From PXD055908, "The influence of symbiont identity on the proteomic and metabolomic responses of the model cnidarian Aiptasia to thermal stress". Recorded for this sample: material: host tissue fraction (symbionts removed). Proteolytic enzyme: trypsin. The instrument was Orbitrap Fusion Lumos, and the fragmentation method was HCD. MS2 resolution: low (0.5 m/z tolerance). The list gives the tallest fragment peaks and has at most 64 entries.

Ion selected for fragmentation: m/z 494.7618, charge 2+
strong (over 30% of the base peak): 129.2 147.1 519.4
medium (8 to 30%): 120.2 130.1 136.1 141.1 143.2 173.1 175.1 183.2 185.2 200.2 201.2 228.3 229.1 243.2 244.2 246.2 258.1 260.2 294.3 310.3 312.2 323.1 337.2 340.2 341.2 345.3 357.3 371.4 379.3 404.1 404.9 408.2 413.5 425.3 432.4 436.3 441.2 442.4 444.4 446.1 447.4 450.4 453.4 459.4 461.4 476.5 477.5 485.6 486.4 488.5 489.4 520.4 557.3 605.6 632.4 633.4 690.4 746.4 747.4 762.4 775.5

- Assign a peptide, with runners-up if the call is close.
  AGNNISSGLR
Confidence: 0.99

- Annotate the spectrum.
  {"y1+ +R": 175.1, "y3+ +GL": 345.3, "y4+ +S": 432.4, "y5+ +S": 519.4, "y6+ +I": 632.4, "y7+ +N": 746.4, "y9++ +GN": 459.4, "b2+ +AG": 129.2, "b3+ +N": 243.2, "b4+ +N": 357.3, "b6+ +IS": 557.3, "b4-NH3+": 340.2, "y5+ isotope": 520.4, "y6+ isotope": 633.4, "y7+ isotope": 747.4}

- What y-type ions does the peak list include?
  y1, y3, y4, y5, y6, y7 and y9.

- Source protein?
  Adenylyl cyclase-associated protein (A0A913XY35), residues 231 to 240.

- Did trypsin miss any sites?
  None.

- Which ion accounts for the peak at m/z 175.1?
  The identity of the m/z 175.1 peak is y1+: the last residue (R), charge 1+.